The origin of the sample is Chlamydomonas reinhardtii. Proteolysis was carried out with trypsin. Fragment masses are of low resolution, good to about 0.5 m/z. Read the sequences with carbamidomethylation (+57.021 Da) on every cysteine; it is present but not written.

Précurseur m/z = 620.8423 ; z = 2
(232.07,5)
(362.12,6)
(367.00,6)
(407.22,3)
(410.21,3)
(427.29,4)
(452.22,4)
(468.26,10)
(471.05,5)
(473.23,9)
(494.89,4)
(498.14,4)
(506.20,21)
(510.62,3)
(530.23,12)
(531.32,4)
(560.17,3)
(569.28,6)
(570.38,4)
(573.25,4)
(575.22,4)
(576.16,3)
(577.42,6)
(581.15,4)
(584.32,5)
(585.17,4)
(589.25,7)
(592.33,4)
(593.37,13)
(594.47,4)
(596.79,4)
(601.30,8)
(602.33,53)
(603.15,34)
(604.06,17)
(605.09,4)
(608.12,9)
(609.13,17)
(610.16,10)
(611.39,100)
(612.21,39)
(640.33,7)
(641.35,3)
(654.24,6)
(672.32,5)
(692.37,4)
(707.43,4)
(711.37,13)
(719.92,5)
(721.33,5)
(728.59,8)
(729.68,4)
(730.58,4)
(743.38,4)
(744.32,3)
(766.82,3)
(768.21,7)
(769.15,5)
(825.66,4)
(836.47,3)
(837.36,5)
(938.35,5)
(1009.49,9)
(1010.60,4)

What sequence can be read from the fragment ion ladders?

Charge 2+ and m/z 620.8423 put the neutral mass of the precursor at 1239.670 Da.

y ions, from the C-terminus, starting at water plus a proton (19.018):
y2 232.07: +213.05 = a gap (could be G + R, or N + V, in either order)
y? 473.23: +241.16 = a gap (could be K/Q + L/I, in either order)
y? 530.23: +57.00 = G
y? 601.30: +71.07 = A
y? 672.32: +71.02 = A
y? 743.38: +71.06 = A
Spacing between the final y ion and MH+: 497.30 = a stretch that the mass alone does not identify

From the N-terminus, the b series, with one proton (1.007) as its origin:
b? 427.29: +426.28 = a stretch that the mass alone does not identify
b? 498.14: +70.85 = A
b? 569.28: +71.14 = A
b? 640.33: +71.05 = A
b? 711.37: +71.04 = A
b? 1009.49: +298.12 = a stretch that the mass alone does not identify
Whole peptide (MH+, less water) minus the last b ion: 213.18 = a gap (could be G + R, or N + V, in either order)

These steps get as far as [426.28 Da]AAAAG[241.16 Da][213.05 Da], leaving the gaps open.

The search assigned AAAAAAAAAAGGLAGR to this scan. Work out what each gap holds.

426.28 Da is AAAAAA, whose residues add up to 426.223.
241.16 Da is GLA, whose residues add up to 241.143.
213.05 Da is GR, whose residues add up to 213.123.
Whole peptide: calculated 1239.668 Da, measured 1239.670.

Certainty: secure
Ion assignments:
  232.07 y2
  473.23 y5
  530.23 y6
  601.30 y7
  672.32 y8
  743.38 y9
  427.29 b6
  498.14 b7
  569.28 b8
  640.33 b9
  711.37 b10
  1009.49 b14
  584.32 y7-NH3
  611.39 precursor-H2O++
  531.32 y6 M+1
  641.35 b9 M+1
  1010.60 b14 M+1